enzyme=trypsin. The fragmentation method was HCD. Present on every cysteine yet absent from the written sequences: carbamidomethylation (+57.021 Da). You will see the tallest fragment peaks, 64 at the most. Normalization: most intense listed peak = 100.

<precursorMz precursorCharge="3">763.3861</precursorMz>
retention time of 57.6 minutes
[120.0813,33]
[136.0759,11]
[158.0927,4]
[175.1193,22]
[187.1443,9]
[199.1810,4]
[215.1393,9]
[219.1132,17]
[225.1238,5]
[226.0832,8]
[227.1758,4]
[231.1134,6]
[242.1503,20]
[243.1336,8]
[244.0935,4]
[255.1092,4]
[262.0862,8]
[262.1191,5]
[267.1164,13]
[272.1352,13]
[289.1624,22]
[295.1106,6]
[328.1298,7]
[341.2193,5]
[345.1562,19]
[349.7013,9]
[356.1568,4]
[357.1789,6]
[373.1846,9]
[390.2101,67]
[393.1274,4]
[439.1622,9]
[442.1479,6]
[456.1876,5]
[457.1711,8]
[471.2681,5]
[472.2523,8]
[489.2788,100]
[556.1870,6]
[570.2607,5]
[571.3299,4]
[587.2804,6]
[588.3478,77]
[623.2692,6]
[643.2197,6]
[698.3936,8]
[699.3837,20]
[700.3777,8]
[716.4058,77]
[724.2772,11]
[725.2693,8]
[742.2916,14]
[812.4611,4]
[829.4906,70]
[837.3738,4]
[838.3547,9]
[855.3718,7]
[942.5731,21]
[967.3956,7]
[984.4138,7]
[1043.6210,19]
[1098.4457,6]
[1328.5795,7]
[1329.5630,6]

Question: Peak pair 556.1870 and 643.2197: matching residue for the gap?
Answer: The spacing of 87.0327 matches serine (S), whose residue mass is 87.0320.

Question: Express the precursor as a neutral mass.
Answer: 2287.136 Da, which is the difference m/z − 1.00728 multiplied by 3.

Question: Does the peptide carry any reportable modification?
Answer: Yes. On the peptide: oxidation on M3.

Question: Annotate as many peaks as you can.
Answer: y1 +R 175.1193; y2 +N 289.1624; y3 +T 390.2101; y4 +V 489.2788; y5 +V 588.3478; y6 +Q 716.4058; y7 +L 829.4906; y8 +I 942.5731; y9 +T 1043.6210; b2 +YM 295.1106; b3 +M[+15.9949] 442.1479; b4 +N 556.1870; b5 +S 643.2197; b6 +V 742.2916; b7 +L 855.3718; b8 +E 984.4138; y1-NH3 158.0927; y2-NH3 272.1352; y3-NH3 373.1846; y4-H2O 471.2681; y4-NH3 472.2523; y6-H2O 698.3936; y6-NH3 699.3837; y6-H2O^2 349.7013; y7-NH3 812.4611; b6-H2O 724.2772; b6-NH3 725.2693; b7-NH3 838.3547; b8-NH3 967.3956; a2 267.1164; internal TI-CO 187.1443; internal IL-CO 199.1810; internal TI 215.1393; internal LE-H2O 225.1238; internal EN-H2O 226.0832; internal IL 227.1758; internal LQ 242.1503; internal LE 243.1336; internal EN 244.0935; internal M[+15.9949]N 262.0862; internal NF 262.1191; internal LQV 341.2193; internal LEN 357.1789; internal MM[+15.9949]N 393.1274; immonium F 120.0813; immonium Y 136.0759

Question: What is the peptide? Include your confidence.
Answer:
1) YMM[+15.9949]NSVLENFTILQVVTNR | fairly confident, 95%
2) YM[+15.9949]MNSVLENFTILQVVTNR | doubtful, 5%
Too few site-determining ions to place the modification firmly.

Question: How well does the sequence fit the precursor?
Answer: m/z calculated: 763.3853. Resulting error: +1.0 ppm.